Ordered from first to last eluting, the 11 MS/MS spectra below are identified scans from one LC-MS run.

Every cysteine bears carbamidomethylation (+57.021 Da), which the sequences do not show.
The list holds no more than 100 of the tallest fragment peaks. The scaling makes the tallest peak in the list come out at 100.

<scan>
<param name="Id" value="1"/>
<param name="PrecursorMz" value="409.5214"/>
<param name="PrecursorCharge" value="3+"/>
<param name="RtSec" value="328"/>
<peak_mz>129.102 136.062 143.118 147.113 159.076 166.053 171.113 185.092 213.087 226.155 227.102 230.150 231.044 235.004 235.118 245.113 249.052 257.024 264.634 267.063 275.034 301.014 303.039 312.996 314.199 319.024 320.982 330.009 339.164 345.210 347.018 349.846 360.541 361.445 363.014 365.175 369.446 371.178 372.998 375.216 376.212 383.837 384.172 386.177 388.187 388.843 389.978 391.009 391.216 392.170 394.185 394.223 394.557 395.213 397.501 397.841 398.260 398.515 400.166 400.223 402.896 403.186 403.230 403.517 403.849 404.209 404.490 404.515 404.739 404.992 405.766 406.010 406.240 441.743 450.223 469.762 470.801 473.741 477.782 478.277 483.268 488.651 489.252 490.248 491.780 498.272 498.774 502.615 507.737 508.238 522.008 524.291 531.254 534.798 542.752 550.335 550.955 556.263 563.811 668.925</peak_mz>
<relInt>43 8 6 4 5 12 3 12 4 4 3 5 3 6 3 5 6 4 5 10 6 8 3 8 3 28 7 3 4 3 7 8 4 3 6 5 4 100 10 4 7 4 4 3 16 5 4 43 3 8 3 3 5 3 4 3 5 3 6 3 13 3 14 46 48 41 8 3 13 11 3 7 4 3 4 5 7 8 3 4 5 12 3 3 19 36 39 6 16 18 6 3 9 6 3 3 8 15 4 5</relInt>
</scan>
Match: DPDKAGDKPHM(+15.99) - high
Chemical formula: C50H79N15O19S
Peak identities: 166.053 = y1, 185.092 = a2, 213.087 = b2, 264.634 = y4²⁺, 371.178 = y10³⁺, 386.177 = y7²⁺, 388.187 = precursor-CH4SO³⁺, 400.166 = y3, 403.517 = precursor-H2O³⁺, 403.849 = precursor-NH3³⁺, 450.223 = y8²⁺, 507.737 = y9²⁺, 508.238 = y9²⁺ M+1, 531.254 = b10²⁺, 556.263 = y10²⁺

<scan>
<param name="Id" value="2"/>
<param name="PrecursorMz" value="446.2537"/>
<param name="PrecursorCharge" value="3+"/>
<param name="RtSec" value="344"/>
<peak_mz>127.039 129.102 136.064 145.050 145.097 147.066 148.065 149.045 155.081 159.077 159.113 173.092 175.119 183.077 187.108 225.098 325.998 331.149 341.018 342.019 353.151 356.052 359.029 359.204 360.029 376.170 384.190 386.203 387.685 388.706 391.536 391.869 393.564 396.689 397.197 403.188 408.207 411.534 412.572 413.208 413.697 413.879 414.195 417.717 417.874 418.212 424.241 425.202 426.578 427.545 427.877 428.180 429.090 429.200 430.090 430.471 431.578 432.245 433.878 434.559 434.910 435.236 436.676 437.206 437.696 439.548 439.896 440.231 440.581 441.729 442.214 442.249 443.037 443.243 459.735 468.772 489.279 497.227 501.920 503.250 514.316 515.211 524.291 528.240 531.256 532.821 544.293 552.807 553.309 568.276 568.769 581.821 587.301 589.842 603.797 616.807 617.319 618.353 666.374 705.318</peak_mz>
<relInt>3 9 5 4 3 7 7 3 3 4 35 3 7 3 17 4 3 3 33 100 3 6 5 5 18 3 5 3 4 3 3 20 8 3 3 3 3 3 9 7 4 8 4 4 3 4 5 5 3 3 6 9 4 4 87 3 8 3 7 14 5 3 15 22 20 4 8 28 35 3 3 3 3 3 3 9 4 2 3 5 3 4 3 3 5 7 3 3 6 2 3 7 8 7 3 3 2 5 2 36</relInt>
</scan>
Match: TGNKIRYNSKR - fairly high
Chemical formula: C56H97N21O17
Peak identities: 159.077 = b2, 175.119 = y1, 384.190 = b4-NH3, 393.564 = y9³⁺, 412.572 = y10³⁺, 440.581 = precursor-NH3³⁺, 468.772 = y7²⁺, 532.821 = y8²⁺, 581.821 = b10²⁺, 589.842 = y9²⁺, 618.353 = y10²⁺

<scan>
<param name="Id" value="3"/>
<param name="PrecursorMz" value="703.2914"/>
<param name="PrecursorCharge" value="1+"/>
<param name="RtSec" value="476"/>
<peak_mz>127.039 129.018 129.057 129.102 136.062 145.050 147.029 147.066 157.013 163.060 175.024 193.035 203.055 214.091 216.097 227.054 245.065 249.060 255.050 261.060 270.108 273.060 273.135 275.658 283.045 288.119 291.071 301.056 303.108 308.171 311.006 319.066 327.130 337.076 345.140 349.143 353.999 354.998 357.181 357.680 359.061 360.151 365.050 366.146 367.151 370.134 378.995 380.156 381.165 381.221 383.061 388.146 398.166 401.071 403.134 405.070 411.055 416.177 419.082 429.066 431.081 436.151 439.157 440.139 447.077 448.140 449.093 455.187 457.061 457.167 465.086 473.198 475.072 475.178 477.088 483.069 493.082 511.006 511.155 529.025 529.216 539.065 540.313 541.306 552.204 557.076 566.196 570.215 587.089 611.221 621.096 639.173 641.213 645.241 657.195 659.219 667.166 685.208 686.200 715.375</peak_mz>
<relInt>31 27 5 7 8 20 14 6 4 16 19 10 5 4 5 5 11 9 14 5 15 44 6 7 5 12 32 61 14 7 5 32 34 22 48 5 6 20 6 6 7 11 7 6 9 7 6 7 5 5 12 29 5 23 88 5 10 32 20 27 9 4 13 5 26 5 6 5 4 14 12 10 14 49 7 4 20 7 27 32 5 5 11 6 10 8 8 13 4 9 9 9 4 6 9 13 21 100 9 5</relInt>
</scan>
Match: (+42.01)-ASSGAGDP - fairly high
Chemical formula: C27H42N8O14
Peak identities: 270.108 = y3-H2O, 288.119 = b3, 327.130 = b4-H2O, 345.140 = b4, 398.166 = b5-H2O, 416.177 = b5, 455.187 = b6-H2O, 473.198 = b6, 570.215 = b7-H2O

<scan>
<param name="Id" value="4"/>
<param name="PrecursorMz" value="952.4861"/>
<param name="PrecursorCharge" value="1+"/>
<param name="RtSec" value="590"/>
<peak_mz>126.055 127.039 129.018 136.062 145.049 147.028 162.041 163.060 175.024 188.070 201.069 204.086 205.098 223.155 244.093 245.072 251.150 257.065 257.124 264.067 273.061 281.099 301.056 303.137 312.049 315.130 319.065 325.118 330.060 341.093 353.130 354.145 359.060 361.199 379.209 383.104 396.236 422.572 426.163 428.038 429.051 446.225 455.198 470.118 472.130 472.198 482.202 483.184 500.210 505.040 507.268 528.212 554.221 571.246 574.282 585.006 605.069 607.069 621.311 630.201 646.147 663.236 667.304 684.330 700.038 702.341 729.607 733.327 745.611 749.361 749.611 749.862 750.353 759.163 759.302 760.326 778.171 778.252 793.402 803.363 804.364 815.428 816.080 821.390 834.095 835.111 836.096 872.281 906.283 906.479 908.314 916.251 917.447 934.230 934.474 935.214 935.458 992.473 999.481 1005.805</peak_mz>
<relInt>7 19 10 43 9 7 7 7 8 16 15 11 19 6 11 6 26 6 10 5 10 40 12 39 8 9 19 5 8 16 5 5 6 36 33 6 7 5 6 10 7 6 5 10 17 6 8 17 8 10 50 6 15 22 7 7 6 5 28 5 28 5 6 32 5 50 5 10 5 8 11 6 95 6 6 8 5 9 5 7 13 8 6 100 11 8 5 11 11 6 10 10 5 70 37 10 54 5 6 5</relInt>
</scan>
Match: HIQQNEAL - high
Chemical formula: C40H65N13O14
Peak identities: 223.155 = a2, 251.150 = b2, 315.130 = NEA internal, 379.209 = b3, 446.225 = y4, 500.210 = QQNE internal, 507.268 = b4, 574.282 = y5, 621.311 = b5, 684.330 = y6-H2O, 702.341 = y6, 733.327 = b6-NH3, 750.353 = b6, 793.402 = a7, 804.364 = b7-NH3, 815.428 = y7, 821.390 = b7, 934.474 = precursor-H2O, 935.458 = precursor-NH3

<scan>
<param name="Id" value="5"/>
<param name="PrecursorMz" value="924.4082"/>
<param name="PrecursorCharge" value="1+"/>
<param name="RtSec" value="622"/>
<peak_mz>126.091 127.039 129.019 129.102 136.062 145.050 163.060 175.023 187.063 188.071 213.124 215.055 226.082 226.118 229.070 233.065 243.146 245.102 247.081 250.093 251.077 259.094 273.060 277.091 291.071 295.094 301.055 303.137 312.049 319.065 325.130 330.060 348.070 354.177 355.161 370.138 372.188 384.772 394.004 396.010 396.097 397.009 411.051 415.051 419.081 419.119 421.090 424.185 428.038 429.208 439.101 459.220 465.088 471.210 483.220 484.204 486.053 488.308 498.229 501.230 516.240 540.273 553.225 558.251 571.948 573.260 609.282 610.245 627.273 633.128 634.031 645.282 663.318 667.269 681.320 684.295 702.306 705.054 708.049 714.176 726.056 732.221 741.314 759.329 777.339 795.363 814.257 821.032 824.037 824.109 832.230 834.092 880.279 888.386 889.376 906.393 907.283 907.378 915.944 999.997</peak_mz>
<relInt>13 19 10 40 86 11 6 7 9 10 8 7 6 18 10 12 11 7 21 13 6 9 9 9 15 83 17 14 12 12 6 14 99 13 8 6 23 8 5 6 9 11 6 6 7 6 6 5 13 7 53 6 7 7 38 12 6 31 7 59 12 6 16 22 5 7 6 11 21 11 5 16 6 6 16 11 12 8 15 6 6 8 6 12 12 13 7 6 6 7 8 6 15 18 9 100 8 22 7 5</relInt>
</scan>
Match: (+42.01)-SNKEGSGGF - high
Chemical formula: C38H57N11O16
Peak identities: 372.188 = b3, 424.185 = y5, 429.208 = NKEG internal, 483.220 = b4-H2O, 484.204 = b4-NH3, 501.230 = b4, 553.225 = y6, 558.251 = b5, 627.273 = b6-H2O, 645.282 = b6, 681.320 = y7, 684.295 = b7-H2O, 702.306 = b7, 741.314 = b8-H2O, 759.329 = b8, 795.363 = y8, 906.393 = precursor-H2O, 907.378 = precursor-NH3

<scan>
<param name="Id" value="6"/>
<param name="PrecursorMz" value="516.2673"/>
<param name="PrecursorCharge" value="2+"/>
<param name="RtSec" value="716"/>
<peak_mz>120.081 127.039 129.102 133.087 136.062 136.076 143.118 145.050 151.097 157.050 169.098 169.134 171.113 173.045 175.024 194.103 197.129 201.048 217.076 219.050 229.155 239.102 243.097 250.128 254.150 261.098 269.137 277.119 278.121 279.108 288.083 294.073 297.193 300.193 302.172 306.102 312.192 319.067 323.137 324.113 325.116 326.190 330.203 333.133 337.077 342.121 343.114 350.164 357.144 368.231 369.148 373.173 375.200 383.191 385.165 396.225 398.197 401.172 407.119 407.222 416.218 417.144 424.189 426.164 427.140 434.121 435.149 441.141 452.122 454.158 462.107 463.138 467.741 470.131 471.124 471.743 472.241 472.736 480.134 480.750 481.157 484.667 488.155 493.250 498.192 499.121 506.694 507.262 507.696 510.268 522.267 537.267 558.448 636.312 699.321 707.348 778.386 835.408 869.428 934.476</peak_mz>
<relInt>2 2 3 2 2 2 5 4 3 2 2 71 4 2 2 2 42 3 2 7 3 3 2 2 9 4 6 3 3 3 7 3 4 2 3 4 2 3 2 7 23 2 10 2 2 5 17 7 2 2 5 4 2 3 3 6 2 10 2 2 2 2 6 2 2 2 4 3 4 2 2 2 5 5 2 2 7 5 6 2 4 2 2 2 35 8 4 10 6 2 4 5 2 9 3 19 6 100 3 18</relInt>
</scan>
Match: PVGAANFREA - high
Chemical formula: C45H70N14O14
Peak identities: 120.081 = immonium F, 169.134 = a2, 197.129 = b2, 254.150 = b3, 368.231 = a5, 375.200 = y3, 396.225 = b5, 407.222 = b8²⁺, 467.741 = y9²⁺, 471.743 = b9²⁺, 507.262 = precursor-H2O²⁺, 510.268 = b6, 522.267 = y4, 636.312 = y5, 707.348 = y6, 778.386 = y7, 835.408 = y8, 934.476 = y9

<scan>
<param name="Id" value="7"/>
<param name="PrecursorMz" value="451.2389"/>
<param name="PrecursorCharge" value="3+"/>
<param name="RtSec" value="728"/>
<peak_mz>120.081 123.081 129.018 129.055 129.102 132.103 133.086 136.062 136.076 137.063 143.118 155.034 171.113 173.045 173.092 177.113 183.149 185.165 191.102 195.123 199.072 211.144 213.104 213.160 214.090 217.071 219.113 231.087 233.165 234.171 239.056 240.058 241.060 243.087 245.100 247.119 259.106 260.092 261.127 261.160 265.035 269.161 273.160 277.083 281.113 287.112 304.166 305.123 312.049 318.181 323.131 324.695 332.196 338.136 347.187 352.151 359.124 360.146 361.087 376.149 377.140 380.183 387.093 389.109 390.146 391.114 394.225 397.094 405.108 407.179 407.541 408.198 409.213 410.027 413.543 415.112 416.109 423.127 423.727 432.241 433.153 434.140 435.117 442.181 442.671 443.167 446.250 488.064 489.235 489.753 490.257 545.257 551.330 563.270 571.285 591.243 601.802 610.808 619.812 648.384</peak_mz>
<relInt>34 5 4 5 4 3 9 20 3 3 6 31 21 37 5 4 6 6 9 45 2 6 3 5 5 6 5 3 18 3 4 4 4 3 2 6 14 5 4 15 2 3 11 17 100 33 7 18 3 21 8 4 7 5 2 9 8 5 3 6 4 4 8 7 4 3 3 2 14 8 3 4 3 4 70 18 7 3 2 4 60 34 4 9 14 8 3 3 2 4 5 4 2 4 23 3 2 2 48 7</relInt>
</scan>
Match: IPYDQSPGPKHL - fairly high
Chemical formula: C62H94N16O18
Peak identities: 132.103 = y1, 136.076 = immonium Y, 183.149 = a2, 211.144 = b2, 269.161 = y2, 324.695 = y6²⁺, 413.543 = y11³⁺, 423.727 = y8-NH3²⁺, 432.241 = y8²⁺, 489.235 = b4, 489.753 = y9²⁺, 551.330 = y5, 571.285 = y10²⁺, 601.802 = b11-H2O²⁺, 610.808 = b11²⁺, 619.812 = y11²⁺, 648.384 = y6

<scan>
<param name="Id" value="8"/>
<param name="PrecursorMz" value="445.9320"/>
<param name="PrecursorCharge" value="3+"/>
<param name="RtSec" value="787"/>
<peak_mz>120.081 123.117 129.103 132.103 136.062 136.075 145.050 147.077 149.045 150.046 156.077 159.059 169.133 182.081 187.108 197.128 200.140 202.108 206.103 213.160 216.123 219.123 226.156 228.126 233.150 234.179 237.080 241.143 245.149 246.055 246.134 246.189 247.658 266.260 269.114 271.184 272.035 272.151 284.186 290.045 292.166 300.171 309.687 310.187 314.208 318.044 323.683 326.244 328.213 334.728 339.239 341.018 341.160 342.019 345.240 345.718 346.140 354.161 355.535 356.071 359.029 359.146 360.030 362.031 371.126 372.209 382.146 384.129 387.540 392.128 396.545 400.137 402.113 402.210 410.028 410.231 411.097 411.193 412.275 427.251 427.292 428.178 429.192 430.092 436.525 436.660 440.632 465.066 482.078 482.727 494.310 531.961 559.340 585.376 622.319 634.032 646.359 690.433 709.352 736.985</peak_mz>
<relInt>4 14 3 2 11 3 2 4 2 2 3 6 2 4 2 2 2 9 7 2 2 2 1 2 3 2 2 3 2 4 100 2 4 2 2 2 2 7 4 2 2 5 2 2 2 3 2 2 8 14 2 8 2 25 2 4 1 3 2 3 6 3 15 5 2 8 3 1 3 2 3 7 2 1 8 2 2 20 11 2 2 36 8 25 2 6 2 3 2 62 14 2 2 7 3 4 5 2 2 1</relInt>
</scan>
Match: FAKEVAPVPKIH - fairly high
Chemical formula: C64H102N16O15
Peak identities: 120.081 = immonium F, 156.077 = y1, 247.658 = y4²⁺, 323.683 = b6²⁺, 345.718 = y6²⁺, 372.209 = b7²⁺, 494.310 = y4, 559.340 = y10²⁺, 646.359 = b6, 690.433 = y6

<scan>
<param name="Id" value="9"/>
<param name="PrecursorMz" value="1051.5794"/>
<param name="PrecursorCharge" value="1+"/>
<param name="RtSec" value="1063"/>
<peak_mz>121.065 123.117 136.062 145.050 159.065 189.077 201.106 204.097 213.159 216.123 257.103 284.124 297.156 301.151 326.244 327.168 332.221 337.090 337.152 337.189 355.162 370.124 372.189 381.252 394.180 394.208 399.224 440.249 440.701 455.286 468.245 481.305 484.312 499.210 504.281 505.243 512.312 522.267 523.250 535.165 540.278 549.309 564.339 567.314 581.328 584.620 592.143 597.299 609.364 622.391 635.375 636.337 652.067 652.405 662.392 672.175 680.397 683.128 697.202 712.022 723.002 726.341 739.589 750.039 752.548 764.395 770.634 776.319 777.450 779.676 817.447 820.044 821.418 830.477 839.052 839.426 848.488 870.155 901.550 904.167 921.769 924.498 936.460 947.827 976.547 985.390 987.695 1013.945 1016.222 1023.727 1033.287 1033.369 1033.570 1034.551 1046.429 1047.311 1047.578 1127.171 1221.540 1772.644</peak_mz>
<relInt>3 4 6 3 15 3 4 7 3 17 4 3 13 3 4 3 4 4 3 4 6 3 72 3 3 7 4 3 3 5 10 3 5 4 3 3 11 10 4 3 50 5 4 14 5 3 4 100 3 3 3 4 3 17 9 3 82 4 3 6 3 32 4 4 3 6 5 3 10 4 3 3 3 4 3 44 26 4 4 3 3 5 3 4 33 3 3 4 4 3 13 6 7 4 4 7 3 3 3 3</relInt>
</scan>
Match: IVLEGPAPAQG - high
Chemical formula: C47H78N12O15
Peak identities: 204.097 = y2, 213.159 = b2, 284.124 = EGP internal, 297.156 = PAQ internal, 326.244 = b3, 337.189 = PAPA internal, 355.162 = EGPA internal, 372.189 = y4, 399.224 = VLEG internal, 455.286 = b4, 484.312 = a5, 512.312 = b5, 523.250 = y6-NH3, 540.278 = y6, 597.299 = y7, 609.364 = b6, 652.405 = a7, 662.392 = b7-H2O, 680.397 = b7, 726.341 = y8, 777.450 = b8, 821.418 = y9-H2O, 830.477 = b9-H2O, 839.426 = y9, 848.488 = b9, 976.547 = b10, 1033.570 = precursor-H2O, 1034.551 = precursor-NH3

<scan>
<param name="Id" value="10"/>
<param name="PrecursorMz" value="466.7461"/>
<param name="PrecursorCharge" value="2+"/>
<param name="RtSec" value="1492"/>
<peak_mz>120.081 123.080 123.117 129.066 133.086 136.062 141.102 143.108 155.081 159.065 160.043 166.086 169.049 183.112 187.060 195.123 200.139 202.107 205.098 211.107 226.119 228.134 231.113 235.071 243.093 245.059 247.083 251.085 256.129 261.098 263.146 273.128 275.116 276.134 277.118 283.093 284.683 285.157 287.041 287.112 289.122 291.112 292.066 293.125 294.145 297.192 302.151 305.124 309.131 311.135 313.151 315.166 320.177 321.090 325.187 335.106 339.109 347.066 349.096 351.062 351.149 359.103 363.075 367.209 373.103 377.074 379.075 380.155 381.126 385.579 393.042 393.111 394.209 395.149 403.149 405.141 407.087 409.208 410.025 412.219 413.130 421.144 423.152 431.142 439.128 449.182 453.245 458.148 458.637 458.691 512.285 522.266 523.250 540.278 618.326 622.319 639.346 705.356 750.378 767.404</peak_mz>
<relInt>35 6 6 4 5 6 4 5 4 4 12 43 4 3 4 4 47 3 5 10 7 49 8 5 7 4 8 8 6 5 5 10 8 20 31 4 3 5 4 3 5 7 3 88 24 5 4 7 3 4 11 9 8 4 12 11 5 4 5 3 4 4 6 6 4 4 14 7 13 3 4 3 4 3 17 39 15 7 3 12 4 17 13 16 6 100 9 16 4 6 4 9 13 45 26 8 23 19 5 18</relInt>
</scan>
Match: NISPGAVQF - high
Chemical formula: C42H65N11O13
Peak identities: 120.081 = immonium F, 166.086 = y1, 200.139 = a2, 211.107 = b2-NH3, 226.119 = PGA internal, 228.134 = b2, 276.134 = y2-H2O, 277.118 = y2-NH3, 294.145 = y2, 313.151 = SPGA internal, 315.166 = b3, 325.187 = PGAV internal, 394.209 = b4-H2O, 412.219 = b4, 453.245 = PGAVQ internal, 512.285 = a6, 522.266 = b6-H2O, 523.250 = b6-NH3, 540.278 = b6, 618.326 = y6, 622.319 = b7-NH3, 639.346 = b7, 705.356 = y7, 750.378 = b8-NH3, 767.404 = b8

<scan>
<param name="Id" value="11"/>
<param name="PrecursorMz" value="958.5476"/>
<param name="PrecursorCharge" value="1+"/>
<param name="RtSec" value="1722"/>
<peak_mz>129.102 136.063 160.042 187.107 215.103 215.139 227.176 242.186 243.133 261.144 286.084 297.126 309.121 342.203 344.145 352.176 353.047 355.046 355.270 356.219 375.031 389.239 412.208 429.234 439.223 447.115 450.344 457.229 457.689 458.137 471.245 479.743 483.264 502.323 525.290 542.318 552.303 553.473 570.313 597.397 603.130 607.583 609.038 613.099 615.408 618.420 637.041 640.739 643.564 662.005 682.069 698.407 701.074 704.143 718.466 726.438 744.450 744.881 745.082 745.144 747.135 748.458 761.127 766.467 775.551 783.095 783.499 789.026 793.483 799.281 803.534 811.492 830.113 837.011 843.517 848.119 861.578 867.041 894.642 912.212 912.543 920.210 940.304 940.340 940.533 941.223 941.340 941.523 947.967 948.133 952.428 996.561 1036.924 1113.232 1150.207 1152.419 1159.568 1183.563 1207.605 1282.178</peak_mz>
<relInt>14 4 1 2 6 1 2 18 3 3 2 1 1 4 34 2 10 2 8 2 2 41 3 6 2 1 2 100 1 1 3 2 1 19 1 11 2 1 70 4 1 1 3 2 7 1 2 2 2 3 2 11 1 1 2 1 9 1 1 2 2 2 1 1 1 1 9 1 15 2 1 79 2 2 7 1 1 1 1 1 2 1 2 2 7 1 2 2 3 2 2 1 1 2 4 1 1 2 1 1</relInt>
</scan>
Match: DVELLKLE - high
Chemical formula: C43H75N9O15
Peak identities: 187.107 = a2, 215.103 = b2, 227.176 = LL internal, 242.186 = LK internal, 243.133 = y2-H2O, 261.144 = y2, 342.203 = VEL internal, 344.145 = b3, 355.270 = LLK internal, 356.219 = ELL internal, 389.239 = y3, 429.234 = a4, 439.223 = b4-H2O, 457.229 = b4, 502.323 = y4, 542.318 = a5, 552.303 = b5-H2O, 570.313 = b5, 597.397 = y5-H2O, 615.408 = y5, 698.407 = b6, 726.438 = y6-H2O, 744.450 = y6, 783.499 = a7, 793.483 = b7-H2O, 811.492 = b7, 843.517 = y7, 940.533 = precursor-H2O, 941.523 = precursor-NH3

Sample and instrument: The biological source of the sample is Homo sapiens. Sample details: strain: A375; material: melanoma cells; extract: MHC class I immunopeptides (mild acid elution); method: Orbitrap Astral, data dependent acquisition. Digestion protocol: none (no protease). Fragmented using HCD.